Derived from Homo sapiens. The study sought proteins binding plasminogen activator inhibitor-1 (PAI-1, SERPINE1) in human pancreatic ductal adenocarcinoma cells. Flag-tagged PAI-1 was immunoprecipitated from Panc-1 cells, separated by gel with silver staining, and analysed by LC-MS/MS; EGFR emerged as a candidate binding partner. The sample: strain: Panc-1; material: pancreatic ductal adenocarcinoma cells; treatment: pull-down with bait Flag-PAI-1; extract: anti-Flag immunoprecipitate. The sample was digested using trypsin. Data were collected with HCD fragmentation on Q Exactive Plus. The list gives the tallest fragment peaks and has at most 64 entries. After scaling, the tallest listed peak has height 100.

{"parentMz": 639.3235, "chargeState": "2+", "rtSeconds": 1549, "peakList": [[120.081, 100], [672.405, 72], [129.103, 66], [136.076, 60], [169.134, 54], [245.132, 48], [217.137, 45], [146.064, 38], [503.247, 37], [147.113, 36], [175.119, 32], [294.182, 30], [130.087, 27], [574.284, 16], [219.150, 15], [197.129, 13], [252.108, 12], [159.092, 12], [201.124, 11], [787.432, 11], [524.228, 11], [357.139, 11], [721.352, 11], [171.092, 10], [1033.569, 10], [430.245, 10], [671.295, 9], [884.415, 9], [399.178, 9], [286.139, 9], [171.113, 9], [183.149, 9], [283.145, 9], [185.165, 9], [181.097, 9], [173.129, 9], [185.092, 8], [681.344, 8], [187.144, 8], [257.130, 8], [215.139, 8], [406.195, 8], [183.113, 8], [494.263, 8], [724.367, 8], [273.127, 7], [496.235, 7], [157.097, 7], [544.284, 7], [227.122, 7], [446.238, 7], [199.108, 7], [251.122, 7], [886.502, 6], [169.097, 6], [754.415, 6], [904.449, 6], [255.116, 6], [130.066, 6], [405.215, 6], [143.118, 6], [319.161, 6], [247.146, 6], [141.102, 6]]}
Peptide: [Delta:H(2)C(2)]-M[Oxidation]VNHFIAEFK
Confidence: 70%
Also possible: another sequence or form, probability 30%
Annotated peaks: 120.081 imm F | 129.103 y1-H2O | 130.087 y1-NH3 | 146.064 a1 | 147.113 y1 | 245.132 a2 | 255.116 b2-H2O | 273.127 b2 | 294.182 y2 | 399.178 internal NHF | 405.215 y3-H2O | 406.195 y3-NH3 | 446.238 y7^2+ | 494.263 y4 | 496.235 a4 | 524.228 b4 | 544.284 y9-NH3^2+ | 671.295 b5 | 754.415 y6